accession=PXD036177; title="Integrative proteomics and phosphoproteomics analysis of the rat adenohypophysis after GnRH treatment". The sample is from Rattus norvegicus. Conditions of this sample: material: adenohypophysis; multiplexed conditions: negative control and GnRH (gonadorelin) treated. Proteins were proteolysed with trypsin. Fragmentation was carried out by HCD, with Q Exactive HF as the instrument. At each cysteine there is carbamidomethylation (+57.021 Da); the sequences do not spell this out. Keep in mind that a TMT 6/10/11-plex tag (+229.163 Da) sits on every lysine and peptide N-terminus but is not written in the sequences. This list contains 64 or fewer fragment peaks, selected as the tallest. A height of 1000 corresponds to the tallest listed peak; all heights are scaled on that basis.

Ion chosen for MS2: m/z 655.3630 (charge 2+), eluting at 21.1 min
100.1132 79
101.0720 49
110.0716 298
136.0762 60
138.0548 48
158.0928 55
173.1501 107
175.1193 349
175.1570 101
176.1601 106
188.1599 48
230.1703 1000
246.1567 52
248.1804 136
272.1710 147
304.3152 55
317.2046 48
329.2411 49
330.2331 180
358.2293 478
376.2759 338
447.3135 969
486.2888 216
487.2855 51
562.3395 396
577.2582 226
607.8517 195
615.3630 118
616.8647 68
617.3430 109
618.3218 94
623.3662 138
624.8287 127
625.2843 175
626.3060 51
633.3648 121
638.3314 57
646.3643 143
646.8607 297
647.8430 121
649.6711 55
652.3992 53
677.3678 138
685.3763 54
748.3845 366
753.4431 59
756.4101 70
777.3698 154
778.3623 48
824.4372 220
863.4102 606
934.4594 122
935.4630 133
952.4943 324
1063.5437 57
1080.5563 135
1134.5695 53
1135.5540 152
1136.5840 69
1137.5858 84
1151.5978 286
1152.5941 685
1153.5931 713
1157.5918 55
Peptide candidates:
* QQFDDAK: near certain
Calculated monoisotopic mass: 1308.7080 Da
Matched intensity: 45%
Bonds covered: 6 of 6
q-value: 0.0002
Ion assignments:
230.1703 → whole tag
447.3135 → y2
863.4102 → b5
358.2293 → b1
562.3395 → y3
748.3845 → b4
376.2759 → y1
952.4943 → y6
824.4372 → y5
486.2888 → b2
330.2331 → a1
677.3678 → y4
935.4630 → y6-NH3
101.0720 → imm(Q)